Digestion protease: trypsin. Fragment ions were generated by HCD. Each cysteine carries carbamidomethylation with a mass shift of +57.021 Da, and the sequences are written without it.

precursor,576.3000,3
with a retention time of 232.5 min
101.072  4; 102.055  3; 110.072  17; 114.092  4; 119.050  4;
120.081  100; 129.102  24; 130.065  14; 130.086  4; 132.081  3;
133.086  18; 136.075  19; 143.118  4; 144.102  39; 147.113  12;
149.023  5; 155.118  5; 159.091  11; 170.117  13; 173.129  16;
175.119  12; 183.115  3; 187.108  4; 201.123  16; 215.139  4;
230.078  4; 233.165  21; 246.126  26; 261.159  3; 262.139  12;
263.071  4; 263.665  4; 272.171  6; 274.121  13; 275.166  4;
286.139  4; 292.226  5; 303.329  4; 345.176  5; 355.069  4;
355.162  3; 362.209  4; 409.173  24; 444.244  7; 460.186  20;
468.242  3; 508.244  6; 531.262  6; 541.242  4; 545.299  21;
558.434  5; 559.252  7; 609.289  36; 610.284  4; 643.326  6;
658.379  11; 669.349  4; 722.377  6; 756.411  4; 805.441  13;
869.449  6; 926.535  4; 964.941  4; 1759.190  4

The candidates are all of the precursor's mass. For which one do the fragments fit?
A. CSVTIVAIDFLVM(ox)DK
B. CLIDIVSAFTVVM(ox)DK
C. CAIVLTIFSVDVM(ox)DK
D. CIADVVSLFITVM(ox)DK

Option: D; peptide: CIADVVSLFITVM(ox)DK. In terms of matched b and y ions, the counts are 4 for A, 5 for B, 4 for C and 10 for D.

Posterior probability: 0.99
Fragment assignments: 147.11 -> y1; 262.14 -> y2; 409.17 -> y3; 508.24 -> y4; 609.29 -> y5; 722.38 -> y6; 869.45 -> y7; 274.12 -> b2; 460.19 -> b4; 559.25 -> b5; 129.10 -> y1-H2O; 130.09 -> y1-NH3; 345.18 -> y3-CH4SO; 444.24 -> y4-CH4SO; 658.38 -> y6-CH4SO; 805.44 -> y7-CH4SO; 541.24 -> b5-H2O; 246.13 -> a2; 531.26 -> a5; 173.13 -> int. SL-CO; 183.12 -> int. SL-H2O; 187.11 -> int. VS; 201.12 -> int. SL; 215.14 -> int. IT; 233.17 -> int. LF-CO; 261.16 -> int. LF; 263.07 -> int. M(ox)D; 286.14 -> int. ADV; 362.21 -> int. FIT; 120.08 -> immonium F